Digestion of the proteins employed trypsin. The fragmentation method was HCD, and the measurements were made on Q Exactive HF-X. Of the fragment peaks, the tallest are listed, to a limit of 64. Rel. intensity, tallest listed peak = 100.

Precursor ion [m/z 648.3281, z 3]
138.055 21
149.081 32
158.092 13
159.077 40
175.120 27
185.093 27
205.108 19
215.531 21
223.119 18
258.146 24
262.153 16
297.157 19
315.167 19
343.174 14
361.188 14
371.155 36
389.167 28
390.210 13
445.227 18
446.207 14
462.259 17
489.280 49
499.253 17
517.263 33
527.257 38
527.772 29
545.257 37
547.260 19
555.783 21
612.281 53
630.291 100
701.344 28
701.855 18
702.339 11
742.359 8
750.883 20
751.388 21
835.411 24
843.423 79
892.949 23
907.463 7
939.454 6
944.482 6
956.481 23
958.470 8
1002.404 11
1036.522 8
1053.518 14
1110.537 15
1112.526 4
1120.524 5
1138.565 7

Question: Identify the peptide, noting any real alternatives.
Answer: SAVGQVGRDENNNIVQSR
Assignment confidence: secure
Competing matches: none found

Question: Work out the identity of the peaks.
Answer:
  158.092 y1-17
  159.077 b2
  175.120 y1
  258.146 b3
  262.153 y2
  297.157 b4-18
  315.167 b4
  390.210 y3
  489.280 y4
  701.344 y12^2
  742.359 y13-17^2
  750.883 y13^2
  751.388 y13^2 isotope
  843.423 y15^2
  892.949 y16^2
  944.482 y8

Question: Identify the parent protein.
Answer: Transcription elongation factor SPT5, putative (PF3D7_0610900, C6KSV4), residues 782 to 799.

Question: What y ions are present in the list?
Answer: y1, y2, y3, y4, y8, y12, y13, y15 and y16.

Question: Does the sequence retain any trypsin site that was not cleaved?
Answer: Uncut after R8; total 1.